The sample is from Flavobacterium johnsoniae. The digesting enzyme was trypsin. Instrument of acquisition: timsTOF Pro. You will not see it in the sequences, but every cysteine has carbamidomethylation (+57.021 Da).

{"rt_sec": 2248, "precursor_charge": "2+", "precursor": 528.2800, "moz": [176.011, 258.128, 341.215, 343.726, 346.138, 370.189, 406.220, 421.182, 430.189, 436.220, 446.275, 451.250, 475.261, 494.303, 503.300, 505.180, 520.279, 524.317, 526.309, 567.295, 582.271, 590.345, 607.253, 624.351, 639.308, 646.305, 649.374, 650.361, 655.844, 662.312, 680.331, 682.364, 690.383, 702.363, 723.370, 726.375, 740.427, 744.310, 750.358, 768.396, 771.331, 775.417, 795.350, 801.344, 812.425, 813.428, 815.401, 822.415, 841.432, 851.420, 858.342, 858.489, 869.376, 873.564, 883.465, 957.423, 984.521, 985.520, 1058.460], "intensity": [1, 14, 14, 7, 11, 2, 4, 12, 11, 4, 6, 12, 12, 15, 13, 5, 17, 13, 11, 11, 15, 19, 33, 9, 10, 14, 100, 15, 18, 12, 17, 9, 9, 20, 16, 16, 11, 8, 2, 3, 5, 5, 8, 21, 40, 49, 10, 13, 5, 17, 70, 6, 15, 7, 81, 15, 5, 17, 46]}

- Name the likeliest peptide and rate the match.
  ATAYFDLVR
Conf.: probable, 95%

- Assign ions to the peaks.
  649.374 -> y5, 812.425 -> y6, 883.465 -> y7, 984.521 -> y8